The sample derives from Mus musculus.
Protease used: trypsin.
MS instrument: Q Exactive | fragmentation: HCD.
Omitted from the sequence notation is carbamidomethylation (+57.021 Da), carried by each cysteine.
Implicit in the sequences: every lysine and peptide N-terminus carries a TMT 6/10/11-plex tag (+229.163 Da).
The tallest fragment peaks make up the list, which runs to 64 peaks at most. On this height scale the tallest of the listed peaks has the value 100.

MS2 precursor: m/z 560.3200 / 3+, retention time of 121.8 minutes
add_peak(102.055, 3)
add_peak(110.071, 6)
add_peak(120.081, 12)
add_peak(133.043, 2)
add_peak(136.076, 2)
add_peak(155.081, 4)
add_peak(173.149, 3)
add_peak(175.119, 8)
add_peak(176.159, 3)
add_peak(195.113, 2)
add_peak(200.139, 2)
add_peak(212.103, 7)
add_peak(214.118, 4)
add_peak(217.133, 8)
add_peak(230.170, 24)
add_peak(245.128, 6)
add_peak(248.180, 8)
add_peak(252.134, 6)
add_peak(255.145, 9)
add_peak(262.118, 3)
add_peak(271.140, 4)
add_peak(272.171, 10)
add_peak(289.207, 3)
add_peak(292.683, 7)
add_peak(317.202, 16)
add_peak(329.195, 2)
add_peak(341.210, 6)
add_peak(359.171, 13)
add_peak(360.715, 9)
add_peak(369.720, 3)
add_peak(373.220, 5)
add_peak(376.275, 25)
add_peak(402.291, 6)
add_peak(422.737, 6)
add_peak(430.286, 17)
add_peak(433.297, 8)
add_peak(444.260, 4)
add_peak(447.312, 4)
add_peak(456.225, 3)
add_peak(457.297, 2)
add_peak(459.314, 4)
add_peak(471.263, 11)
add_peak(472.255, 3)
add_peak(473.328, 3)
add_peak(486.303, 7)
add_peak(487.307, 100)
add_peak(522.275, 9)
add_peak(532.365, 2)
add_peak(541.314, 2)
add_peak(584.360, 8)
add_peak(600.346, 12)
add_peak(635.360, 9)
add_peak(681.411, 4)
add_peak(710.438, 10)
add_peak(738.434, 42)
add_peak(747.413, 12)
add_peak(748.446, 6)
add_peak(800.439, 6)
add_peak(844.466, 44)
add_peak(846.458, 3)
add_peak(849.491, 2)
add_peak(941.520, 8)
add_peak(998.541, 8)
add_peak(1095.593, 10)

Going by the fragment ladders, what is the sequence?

The uncharged mass of the precursor at m/z 560.3200 (3+) is 1677.938 Da.

y ladder, starting at 19.018 for water plus a proton, read from the C-terminus:
y1 175.119: +156.101 = R
y2 272.171: +97.052 = P
y3 373.220: +101.049 = T
y4 486.303: +113.083 = L/I
y5 600.346: +114.043 = N
y6 747.413: +147.067 = F
y7 844.466: +97.053 = P
y8 941.520: +97.054 = P
y9 998.541: +57.021 = G
y10 1095.593: +97.052 = P
From the final y ion to the full peptide (MH+): 583.35 = a gap, not read here

b-ion series, N-terminus onward, starting at 1.007 (a proton):
b1 317.202: +316.195 = S with the terminal +229.16
b2 430.286: +113.084 = L/I
b3 487.307: +57.021 = G
b4 584.360: +97.053 = P
b5 681.411: +97.051 = P
b6 738.434: +57.023 = G

Match: SLGPPGPPFNITPR, calculated mass 1677.941 Da. The ladders do not distinguish L from I.

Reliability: 0.99
Fragment annotation: 120.081 (F immonium); 155.081 (GP internal); 175.119 (y1); 195.113 (PP internal); 217.133 (PF-CO internal); 230.170 (tag ion); 245.128 (PF internal); 252.134 (GPP internal); 255.145 (y2-NH3); 262.118 (FN internal); 272.171 (y2); 289.207 (a1); 317.202 (b1); 359.171 (PFN internal); 373.220 (y3); 402.291 (a2); 422.737 (y7++); 430.286 (b2); 456.225 (PPFN internal); 459.314 (a3); 471.263 (y8++); 472.255 (PFNI internal); 486.303 (y4); 487.307 (b3); 584.360 (b4); 600.346 (y5); 681.411 (b5); 710.438 (a6); 738.434 (b6); 747.413 (y6); 844.466 (y7); 941.520 (y8); 998.541 (y9); 1095.593 (y10)